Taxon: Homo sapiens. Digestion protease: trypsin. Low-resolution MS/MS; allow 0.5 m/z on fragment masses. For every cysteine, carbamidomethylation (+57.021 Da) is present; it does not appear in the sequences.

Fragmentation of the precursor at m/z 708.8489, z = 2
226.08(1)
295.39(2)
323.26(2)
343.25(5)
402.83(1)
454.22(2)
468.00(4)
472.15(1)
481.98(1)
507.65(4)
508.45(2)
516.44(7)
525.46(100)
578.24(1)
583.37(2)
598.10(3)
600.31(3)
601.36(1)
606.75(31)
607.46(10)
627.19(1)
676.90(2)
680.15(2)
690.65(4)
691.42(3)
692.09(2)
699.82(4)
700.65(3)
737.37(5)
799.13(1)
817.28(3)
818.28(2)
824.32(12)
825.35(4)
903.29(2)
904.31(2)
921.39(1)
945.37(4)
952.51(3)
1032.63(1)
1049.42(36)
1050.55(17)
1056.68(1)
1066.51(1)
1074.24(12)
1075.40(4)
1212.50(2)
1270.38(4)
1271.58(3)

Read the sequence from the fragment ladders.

Given a precursor m/z of 708.8489 and a charge of 2+, the neutral mass equals 1415.683 Da.

y ladder as read from the C-terminus, with water plus a proton (19.018) as the base:
y(n) 343.25: +324.23 = a gap of unknown composition
y(n) 600.31: +257.06 = a gap that could be A + W, or C(+57.02) + P, or E + K/Q, or R + T
y(n) 737.37: +137.06 = H
y(n) 824.32: +86.95 = S
y(n) 952.51: +128.19 = K/Q
y(n) 1049.42: +96.91 = P
y(n) 1212.50: +163.08 = Y
From the last y ion up to MH+: 204.19 = a gap that could be F + G, or G + M(+15.99)

b series | from N-terminus | start H+ (1.007):
b(n) 817.28: +816.27 = a gap of unknown composition
b(n) 945.37: +128.09 = K/Q
b(n) 1074.24: +128.87 = E
b(n) 1270.38: +196.14 = a gap that could be P + V
What is left from the last b ion to MH+ less water: 128.30 = K/Q

These steps get as far as [gap 204.19]YP(K/Q)SH(K/Q)E[gap 196.14](K/Q), leaving the gaps open.

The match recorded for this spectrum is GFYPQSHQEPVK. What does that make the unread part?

204.19 Da is GF, whose residues add up to 204.090.
196.14 Da is PV, whose residues add up to 196.121.
Its calculated mass is 1415.683 Da, and the precursor gives 1415.683.

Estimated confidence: 0.99
Peak assignments: 343.25 y3, 600.31 y5, 737.37 y6, 824.32 y7, 952.51 y8, 1049.42 y9, 525.46 y9^2, 1212.50 y10, 606.75 y10^2, 817.28 b7, 945.37 b8, 1074.24 b9, 1270.38 b11, 454.22 y4-H2O, 699.82 prec-H2O^2, 601.36 y5 iso1, 818.28 b7 iso1, 825.35 y7 iso1, 1050.55 y9 iso1, 1075.40 b9 iso1